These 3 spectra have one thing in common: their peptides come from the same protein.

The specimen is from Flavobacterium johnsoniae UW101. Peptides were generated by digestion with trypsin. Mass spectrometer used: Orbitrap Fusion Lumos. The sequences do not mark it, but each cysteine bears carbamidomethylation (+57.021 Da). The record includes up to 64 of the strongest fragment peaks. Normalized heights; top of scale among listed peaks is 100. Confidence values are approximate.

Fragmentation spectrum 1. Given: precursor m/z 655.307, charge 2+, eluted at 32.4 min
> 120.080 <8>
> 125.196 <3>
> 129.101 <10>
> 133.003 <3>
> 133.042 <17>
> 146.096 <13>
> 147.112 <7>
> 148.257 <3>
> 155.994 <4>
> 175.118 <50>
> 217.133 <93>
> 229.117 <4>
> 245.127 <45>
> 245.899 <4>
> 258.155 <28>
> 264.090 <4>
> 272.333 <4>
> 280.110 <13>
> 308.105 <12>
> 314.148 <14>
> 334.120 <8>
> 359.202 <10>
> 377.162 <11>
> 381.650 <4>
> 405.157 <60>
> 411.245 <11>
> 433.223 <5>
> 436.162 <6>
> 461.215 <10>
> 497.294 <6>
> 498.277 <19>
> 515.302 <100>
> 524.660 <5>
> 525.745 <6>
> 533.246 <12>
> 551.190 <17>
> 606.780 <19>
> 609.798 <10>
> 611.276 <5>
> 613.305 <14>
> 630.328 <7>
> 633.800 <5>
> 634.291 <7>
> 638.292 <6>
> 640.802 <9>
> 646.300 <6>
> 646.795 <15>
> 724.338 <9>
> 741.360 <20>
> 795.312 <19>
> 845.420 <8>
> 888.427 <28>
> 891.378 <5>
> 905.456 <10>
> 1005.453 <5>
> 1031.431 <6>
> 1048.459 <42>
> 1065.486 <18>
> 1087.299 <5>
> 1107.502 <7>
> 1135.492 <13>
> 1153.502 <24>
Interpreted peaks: 120.080: imm F | 133.042: imm C(cam) | 175.118: y1 | 217.133: a2 | 245.127: b2 | 280.110: internal FC-CO | 308.105: internal FC | 377.162: a3 | 405.157: b3 | 411.245: y3-NH3 | 436.162: internal CFQ | 497.294: y4-H2O | 498.277: y4-NH3 | 515.302: y4 | 533.246: y8²⁺ | 551.190: internal CFQD | 606.780: y9²⁺ | 613.305: y5-NH3 | 630.328: y5 | 646.300: precursor-H2O²⁺ | 646.795: precursor-NH3²⁺ | 741.360: y6-NH3 | 795.312: b6 | 888.427: y7-NH3 | 905.456: y7 | 1048.459: y8-NH3 | 1065.486: y8 | 1107.502: a9 | 1135.492: b9
Match: [+26.0157]-AFCFQDSPRR, probability 0.90

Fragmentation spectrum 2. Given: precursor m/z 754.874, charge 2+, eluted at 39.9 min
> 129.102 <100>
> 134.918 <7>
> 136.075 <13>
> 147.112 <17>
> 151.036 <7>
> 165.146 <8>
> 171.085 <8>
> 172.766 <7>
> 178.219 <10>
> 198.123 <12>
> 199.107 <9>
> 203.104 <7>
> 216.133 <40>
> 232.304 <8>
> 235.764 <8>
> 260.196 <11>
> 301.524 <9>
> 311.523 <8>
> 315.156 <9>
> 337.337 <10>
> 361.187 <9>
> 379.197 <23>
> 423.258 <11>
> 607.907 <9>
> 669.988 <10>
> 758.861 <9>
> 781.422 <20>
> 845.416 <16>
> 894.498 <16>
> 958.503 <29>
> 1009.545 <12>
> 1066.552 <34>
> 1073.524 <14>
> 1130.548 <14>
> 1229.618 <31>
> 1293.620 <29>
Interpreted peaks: 129.102: y1-H2O | 136.075: imm Y | 147.112: y1 | 198.123: b2-H2O | 199.107: b2-NH3 | 216.133: b2 | 260.196: y2 | 361.187: b3-H2O | 379.197: b3 | 423.258: y3 | 781.422: y6-CH4SO | 845.416: y6 | 958.503: y7 | 1066.552: y9-CH4SO | 1073.524: y8 | 1130.548: y9 | 1229.618: y10-CH4SO | 1293.620: y10
Match: SKYGN[+0.9840]LFQM[+15.9949]YLK, probability 0.98

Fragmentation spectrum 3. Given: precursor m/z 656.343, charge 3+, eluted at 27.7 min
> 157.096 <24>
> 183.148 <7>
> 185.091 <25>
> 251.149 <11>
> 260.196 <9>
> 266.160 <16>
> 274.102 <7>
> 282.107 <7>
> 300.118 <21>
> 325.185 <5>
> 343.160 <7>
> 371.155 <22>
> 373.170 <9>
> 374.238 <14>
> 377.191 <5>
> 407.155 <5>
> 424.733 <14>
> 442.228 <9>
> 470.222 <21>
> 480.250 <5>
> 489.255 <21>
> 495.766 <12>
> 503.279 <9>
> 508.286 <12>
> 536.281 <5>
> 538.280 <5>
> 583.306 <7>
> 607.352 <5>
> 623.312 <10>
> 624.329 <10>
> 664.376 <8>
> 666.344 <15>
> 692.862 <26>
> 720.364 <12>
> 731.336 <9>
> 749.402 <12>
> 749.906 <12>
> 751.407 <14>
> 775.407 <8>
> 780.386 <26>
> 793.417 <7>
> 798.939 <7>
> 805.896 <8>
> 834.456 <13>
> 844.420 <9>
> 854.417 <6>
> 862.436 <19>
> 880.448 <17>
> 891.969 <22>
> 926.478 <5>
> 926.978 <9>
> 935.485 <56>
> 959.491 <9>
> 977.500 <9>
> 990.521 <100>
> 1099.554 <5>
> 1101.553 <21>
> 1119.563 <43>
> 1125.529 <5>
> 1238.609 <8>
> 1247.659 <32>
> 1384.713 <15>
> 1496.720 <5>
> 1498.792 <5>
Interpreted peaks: 157.096: a2 | 185.091: b2 | 251.149: internal LH | 260.196: y2 | 266.160: internal HK | 274.102: internal SDA | 282.107: b3-H2O | 300.118: b3 | 325.185: internal PLN | 343.160: a4 | 371.155: b4 | 373.170: internal SDAV | 374.238: y3 | 407.155: internal NYE | 424.733: b8²⁺ | 442.228: a5 | 470.222: b5 | 480.250: b9-H2O²⁺ | 489.255: b9²⁺ | 495.766: y8²⁺ | 503.279: y4 | 508.286: internal LHKE | 583.306: b6 | 624.329: y10²⁺ | 666.344: y5 | 692.862: y11²⁺ | 720.364: b7 | 731.336: internal PLNYEN | 749.402: y12²⁺ | 749.906: y12²⁺+i | 780.386: y6 | 798.939: y13²⁺ | 834.456: y14²⁺ | 854.417: b15²⁺ | 891.969: y15²⁺ | 926.478: y16-H2O²⁺ | 926.978: y16-NH3²⁺ | 935.485: y16²⁺ | 959.491: b9-H2O | 977.500: b9 | 990.521: y8 | 1101.553: y9-H2O | 1119.563: y9 | 1247.659: y10 | 1384.713: y11
Match: PSDAVLHKEPLNYENIK, probability 0.99

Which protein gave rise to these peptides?
succinate dehydrogenase (Fjoh_0676, A5FM52).

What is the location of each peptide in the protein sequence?
AFCFQDSPRR (61-70), SKYGNLFQMYLK (400-411), PSDAVLHKEPLNYENIK (643-659).

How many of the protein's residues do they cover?
Coverage 6% (39/666 residues).